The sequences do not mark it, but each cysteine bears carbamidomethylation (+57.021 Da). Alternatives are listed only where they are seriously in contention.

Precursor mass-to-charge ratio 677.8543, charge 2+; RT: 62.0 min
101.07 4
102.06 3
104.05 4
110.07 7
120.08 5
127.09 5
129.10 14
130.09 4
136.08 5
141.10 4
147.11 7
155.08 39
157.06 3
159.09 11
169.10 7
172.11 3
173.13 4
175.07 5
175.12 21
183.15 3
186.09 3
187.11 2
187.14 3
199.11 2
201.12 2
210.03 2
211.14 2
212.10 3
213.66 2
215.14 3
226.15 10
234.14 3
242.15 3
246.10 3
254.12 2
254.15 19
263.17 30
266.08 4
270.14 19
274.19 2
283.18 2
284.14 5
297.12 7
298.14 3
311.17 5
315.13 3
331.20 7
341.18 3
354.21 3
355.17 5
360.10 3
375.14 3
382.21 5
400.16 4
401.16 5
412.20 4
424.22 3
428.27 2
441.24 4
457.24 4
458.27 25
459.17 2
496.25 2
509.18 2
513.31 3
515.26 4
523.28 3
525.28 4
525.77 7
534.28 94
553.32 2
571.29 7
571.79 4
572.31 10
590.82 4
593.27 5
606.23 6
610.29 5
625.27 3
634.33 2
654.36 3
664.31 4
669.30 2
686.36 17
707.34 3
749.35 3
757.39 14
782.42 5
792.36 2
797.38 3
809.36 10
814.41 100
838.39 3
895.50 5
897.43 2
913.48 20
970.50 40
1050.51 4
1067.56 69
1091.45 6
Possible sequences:
1. SSLPGVGANNPSVR (confidence 0.99)
Molecular formula: C56H95N19O20; Monoisotopic mass: 1353.7001 Da; Matched intensity: 65%; Measured neutral mass: 1353.694 Da; Stretches of unproven order: P11-S12
Interpreted peaks: y8 at 814.41, y11^2 at 534.28, y11 at 1067.56, y10 at 970.50, PG internal at 155.08, y4 at 458.27, y1 at 175.12, y9 at 913.48, PGV internal at 254.15, b3-H2O at 270.14, y6 at 686.36, y7 at 757.39, y5 at 572.31, SV-H2O internal at 169.10, PGVG internal at 311.17, b2 at 175.07, PG-CO internal at 127.09, PGVGA internal at 382.21, y11-H2O^2 at 525.28, y12^2 at 590.82, SL-CO internal at 173.13, y4-NH3 at 441.24, y9^2 at 457.24, y8-NH3 at 797.38, b2-H2O at 157.06, NP internal at 212.10, LP-CO internal at 183.15, b6-H2O at 523.28, AN internal at 186.09, b5-H2O at 424.22, SV internal at 187.11, LP internal at 211.14, SL internal at 201.12, b10 at 897.43, y2 at 274.19, PGVGAN internal at 496.25

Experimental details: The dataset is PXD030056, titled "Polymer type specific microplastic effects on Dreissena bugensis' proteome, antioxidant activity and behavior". This sample is of Dreissena rostriformis bugensis origin. Experimental condition: material: digestive gland. Digest: trypsin. Instrument used: Q Exactive HF-X.